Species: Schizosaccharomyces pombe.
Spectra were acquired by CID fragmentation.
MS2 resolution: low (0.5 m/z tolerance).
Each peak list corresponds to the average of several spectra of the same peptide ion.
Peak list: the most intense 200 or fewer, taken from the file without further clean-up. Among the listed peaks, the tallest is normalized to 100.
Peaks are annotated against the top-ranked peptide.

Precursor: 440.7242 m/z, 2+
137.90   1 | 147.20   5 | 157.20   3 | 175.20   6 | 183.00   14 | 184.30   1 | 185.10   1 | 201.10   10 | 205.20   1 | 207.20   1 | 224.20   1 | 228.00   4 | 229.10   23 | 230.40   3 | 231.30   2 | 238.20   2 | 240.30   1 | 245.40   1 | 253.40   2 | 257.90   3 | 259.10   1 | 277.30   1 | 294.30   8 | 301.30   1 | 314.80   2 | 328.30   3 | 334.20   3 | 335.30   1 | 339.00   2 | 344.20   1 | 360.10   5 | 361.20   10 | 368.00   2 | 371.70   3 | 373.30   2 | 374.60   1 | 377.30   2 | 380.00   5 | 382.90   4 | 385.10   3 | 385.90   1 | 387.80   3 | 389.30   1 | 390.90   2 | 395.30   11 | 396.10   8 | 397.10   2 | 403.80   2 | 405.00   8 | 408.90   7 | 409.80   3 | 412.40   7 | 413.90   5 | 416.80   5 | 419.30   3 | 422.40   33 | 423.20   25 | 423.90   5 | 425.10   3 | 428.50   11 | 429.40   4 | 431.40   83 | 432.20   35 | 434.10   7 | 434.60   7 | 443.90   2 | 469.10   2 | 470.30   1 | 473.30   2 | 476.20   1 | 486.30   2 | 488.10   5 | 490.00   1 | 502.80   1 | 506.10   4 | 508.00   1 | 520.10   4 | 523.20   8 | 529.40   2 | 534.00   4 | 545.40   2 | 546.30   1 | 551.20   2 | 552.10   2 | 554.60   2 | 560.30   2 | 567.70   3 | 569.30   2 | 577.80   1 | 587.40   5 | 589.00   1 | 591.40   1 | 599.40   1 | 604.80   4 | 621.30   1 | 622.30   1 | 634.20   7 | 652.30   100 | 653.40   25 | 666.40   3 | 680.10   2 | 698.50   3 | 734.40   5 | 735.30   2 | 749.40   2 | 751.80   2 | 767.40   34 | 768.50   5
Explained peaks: y1 at 147.20, a2 at 201.10, b2 at 229.10, y2 at 294.30, y3-18 at 377.30, y3 at 395.30, p-18^2+ at 431.40, b4 at 486.30, y4 at 523.20, b5 at 587.40, y5 at 652.30, y5 isotope at 653.40, b6 at 734.40, b6 isotope at 735.30, y6-18 at 749.40, y6 at 767.40, y6 isotope at 768.50
Suggested sequence: LDEQTFK
Match confidence: 99%
Monoisotopic mass: 879.4338 Da
Residues the ladder does not order: none